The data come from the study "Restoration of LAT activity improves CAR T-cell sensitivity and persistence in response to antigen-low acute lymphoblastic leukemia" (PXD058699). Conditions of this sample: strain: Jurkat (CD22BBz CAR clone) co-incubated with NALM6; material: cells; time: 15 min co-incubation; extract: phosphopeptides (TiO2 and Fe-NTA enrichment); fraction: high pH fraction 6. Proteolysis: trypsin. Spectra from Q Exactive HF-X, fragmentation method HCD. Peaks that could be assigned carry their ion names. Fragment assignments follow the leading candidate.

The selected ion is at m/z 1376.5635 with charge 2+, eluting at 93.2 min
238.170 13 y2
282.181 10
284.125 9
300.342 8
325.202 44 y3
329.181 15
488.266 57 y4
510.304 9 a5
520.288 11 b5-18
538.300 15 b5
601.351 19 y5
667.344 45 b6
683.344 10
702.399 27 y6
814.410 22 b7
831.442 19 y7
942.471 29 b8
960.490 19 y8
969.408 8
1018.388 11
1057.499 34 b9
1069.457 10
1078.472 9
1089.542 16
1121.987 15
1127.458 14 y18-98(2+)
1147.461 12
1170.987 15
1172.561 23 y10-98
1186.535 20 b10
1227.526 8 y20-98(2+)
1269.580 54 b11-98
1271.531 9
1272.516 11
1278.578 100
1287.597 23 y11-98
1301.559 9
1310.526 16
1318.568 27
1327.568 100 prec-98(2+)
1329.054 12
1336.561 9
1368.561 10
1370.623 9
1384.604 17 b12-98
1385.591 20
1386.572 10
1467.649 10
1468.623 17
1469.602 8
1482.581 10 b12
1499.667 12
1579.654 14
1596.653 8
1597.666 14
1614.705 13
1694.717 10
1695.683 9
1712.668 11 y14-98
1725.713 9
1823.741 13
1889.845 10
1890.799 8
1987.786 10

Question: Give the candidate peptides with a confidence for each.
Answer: SLLSHEFQDET[+79.9663]DT[+79.9663]EEETLYSSK[+4.0251]
Estimated confidence: firm